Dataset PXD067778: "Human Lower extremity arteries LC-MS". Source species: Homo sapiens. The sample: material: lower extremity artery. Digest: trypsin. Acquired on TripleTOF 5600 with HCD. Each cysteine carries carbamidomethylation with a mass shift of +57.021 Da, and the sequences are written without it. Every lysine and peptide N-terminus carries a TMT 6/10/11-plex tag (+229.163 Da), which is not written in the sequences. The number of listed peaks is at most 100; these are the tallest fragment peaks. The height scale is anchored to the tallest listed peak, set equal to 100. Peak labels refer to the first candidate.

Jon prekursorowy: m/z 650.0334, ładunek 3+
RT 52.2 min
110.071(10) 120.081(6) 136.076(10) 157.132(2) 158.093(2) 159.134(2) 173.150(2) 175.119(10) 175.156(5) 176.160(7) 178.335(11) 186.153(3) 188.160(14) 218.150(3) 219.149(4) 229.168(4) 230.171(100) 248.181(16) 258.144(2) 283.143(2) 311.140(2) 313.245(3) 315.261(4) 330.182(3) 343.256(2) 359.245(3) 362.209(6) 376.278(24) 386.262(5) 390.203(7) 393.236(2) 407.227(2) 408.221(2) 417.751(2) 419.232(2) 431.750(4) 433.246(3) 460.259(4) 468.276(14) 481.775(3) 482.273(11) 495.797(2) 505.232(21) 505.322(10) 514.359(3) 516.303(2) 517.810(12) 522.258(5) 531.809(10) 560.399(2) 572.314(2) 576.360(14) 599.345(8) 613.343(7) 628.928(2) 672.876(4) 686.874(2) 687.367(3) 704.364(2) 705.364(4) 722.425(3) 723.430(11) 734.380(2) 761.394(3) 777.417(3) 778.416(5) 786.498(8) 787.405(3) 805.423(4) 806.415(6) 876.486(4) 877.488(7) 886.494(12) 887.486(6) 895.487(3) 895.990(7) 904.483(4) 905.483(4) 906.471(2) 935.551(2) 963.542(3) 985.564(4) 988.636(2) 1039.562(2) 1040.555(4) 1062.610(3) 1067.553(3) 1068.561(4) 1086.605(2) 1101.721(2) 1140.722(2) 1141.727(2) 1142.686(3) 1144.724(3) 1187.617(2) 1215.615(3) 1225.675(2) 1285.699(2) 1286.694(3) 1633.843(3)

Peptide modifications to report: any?
Negative.

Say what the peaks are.
376.28 y1, 505.32 y2, 576.36 y3, 723.43 y4, 886.49 y5, 985.56 y6, 1086.61 y7, 390.20 b1, 505.23 b2, 431.75 b3++, 963.54 b4, 482.27 b4++, 1062.61 b5, 531.81 b5++, 1225.68 b6, 613.34 b6++, 686.87 b7++, 362.21 a1, 935.55 a4, 120.08 imm(F), 136.08 imm(Y), 230.17 intact tag

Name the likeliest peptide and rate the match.
CDKTVYFAEK [very high]